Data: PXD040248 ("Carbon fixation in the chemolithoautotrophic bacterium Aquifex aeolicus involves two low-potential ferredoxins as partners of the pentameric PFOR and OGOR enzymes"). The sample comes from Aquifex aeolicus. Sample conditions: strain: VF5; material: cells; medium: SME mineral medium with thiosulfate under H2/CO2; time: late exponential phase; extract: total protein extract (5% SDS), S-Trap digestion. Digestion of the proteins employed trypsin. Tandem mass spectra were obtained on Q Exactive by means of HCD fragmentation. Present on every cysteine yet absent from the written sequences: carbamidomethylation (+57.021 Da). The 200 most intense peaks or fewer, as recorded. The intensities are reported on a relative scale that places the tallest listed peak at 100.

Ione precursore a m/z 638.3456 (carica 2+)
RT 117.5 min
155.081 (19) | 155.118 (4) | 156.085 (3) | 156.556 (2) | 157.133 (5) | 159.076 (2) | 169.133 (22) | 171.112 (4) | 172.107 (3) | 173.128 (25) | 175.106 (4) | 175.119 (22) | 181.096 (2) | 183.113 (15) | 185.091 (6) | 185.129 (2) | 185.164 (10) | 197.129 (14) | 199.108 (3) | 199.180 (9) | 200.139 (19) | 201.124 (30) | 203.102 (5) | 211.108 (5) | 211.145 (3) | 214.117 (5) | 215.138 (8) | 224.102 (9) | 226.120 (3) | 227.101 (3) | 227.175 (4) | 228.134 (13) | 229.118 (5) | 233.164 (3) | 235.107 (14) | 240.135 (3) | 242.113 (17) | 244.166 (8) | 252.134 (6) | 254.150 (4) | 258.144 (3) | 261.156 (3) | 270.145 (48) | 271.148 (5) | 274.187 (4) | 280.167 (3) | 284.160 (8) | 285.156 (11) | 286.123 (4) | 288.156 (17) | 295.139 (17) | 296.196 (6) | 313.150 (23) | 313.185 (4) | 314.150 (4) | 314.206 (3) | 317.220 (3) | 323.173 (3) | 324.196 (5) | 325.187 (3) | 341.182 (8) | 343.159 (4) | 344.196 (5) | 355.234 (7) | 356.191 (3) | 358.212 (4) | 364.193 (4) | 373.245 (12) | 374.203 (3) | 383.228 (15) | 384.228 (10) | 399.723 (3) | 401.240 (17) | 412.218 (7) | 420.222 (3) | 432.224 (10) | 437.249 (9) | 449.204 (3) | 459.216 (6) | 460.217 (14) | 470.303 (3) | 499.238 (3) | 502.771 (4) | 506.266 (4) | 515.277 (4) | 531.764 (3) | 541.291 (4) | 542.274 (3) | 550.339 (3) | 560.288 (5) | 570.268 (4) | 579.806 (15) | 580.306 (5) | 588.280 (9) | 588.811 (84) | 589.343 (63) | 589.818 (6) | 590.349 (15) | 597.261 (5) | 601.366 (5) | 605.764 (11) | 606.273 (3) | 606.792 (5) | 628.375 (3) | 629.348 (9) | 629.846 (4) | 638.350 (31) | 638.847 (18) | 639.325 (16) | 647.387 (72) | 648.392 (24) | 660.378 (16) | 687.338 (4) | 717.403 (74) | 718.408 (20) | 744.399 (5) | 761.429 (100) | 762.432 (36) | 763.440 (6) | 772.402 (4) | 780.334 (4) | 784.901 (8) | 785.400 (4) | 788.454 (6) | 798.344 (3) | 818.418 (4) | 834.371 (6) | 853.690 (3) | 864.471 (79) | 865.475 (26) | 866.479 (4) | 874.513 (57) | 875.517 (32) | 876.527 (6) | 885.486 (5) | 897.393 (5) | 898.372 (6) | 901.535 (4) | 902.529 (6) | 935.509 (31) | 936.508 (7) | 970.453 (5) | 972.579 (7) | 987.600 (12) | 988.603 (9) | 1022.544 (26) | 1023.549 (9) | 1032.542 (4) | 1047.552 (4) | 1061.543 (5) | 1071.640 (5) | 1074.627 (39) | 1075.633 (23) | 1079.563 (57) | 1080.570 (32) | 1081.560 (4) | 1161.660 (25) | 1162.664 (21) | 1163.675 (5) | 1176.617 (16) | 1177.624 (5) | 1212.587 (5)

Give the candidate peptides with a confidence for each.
{"VPGSAFGAPGFLR": 0.99}

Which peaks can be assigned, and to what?
169.133 a2, 175.119 y1, 197.129 b2, 224.102 int(PGS-H2O), 226.120 int(GAP), 242.113 int(PGS), 254.150 b3, 313.150 int(PGSA), 313.185 a4, 323.173 b4-H2O, 341.182 b4, 412.218 b5, 460.217 int(PGSAF), 502.771 y10-H2O(2+), 579.806 y12-H2O(2+), 580.306 y12-H2O(2+) iso1, 588.811 y12(2+), 589.343 y5, 590.349 y5 iso1, 660.378 y6, 687.338 b8, 717.403 y7, 718.408 y7 iso1, 864.471 y8, 865.475 y8 iso1, 866.479 y8 iso2, 935.509 y9, 936.508 y9 iso1, 1022.544 y10, 1023.549 y10 iso1, 1061.543 y11-H2O, 1079.563 y11, 1080.570 y11 iso1, 1176.617 y12, 1177.624 y12 iso1